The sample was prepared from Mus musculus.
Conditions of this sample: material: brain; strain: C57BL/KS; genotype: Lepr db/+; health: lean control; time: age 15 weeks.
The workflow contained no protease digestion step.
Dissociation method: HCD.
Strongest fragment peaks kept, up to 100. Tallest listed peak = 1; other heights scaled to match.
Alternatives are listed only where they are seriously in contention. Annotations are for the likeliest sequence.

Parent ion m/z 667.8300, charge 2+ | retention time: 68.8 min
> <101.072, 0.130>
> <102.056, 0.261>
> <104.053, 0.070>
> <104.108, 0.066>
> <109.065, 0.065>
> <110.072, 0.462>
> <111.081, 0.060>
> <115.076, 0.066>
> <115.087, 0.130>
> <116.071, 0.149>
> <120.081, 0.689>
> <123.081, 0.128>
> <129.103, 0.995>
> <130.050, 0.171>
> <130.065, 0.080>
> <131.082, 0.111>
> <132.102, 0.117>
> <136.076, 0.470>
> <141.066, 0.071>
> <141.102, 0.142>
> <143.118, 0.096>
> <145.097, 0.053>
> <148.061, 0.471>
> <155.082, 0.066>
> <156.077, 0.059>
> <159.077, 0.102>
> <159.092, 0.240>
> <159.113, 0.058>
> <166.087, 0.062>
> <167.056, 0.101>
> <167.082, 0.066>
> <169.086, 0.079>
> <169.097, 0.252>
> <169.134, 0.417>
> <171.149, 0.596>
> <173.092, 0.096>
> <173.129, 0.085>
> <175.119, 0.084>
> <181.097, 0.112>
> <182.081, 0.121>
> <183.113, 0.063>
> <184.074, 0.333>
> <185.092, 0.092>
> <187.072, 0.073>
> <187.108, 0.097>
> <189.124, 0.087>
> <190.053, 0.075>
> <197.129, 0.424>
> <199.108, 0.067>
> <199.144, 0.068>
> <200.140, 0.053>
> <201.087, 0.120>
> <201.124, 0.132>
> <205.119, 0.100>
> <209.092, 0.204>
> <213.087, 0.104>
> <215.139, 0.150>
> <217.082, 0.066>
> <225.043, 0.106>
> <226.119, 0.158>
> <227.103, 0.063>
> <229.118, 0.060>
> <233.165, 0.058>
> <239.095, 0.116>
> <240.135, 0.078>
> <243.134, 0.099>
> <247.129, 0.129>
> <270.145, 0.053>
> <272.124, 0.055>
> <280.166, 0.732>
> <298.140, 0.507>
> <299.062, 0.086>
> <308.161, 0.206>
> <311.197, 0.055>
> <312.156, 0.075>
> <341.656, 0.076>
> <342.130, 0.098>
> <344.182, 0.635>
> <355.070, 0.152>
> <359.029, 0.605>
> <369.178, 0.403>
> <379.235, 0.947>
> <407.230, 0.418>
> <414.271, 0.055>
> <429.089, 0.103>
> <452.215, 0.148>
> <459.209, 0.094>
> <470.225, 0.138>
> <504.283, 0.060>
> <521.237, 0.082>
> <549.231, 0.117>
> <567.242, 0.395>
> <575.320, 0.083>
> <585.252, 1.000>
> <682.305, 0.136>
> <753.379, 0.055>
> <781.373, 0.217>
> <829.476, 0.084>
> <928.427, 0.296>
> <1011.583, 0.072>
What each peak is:
ion	m/z
y1	148.061
y2	247.129
y3	344.182
y4	459.209
y9	928.427
b2	209.092
b3	308.161
b4	407.230
b5	504.283
b6	575.320
y1-18	130.050
y2-18	229.118
a2	181.097
a3	280.166
a4	379.235
imm. Q	101.072
imm. E	102.056
Putative peptide: (pyro)-QPVVPAEATDPVE
Posterior probability: 99%
Elemental formula: C59H91N13O22
Theoretical neutral mass: 1333.6402 Da
Explained intensity: 26%
Bonds covered: 9 of 12
Protein: Cholecystokinin (Cck, P09240)
Organism: Mus musculus